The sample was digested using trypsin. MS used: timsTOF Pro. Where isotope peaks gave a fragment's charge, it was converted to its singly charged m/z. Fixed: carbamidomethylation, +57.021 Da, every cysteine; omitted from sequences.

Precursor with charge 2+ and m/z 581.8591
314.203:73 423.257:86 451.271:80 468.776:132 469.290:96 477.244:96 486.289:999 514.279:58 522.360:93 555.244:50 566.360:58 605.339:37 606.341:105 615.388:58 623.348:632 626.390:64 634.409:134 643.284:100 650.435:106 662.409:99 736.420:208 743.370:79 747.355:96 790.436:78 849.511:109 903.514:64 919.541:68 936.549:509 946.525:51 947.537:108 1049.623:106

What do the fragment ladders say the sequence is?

Precursor m/z 581.8591 at 2+ works out to 1161.704 Da neutral mass.

From the C-terminus, the y series, with water plus one proton (19.018) as its origin:
y ion 486.289: +467.271 = a gap, left open
y ion 623.348: +137.059 = H
y ion 736.420: +113.072 = L/I
y ion 849.511: +113.091 = L/I
y ion 936.549: +87.038 = S
y ion 1049.623: +113.074 = L/I
Whole peptide (MH+) minus the last y ion: 113.09 = L/I

These steps get as far as LLSLLH[gap 467.271], leaving the gaps open. Each L may be isoleucine.

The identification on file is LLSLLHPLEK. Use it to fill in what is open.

Gap 467.271 -> PLEK (467.274)
Total: 1161.712 Da calculated, 1161.704 Da from the precursor.

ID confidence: confident, 99%
Ion assignments:
486.289  y_4
623.348  y_5
736.420  y_6
849.511  y_7
936.549  y_8
468.776  y_8^2
1049.623  y_9
314.203  b_3
605.339  y_5-18
522.360  b_5-18
477.244  int(HPLE)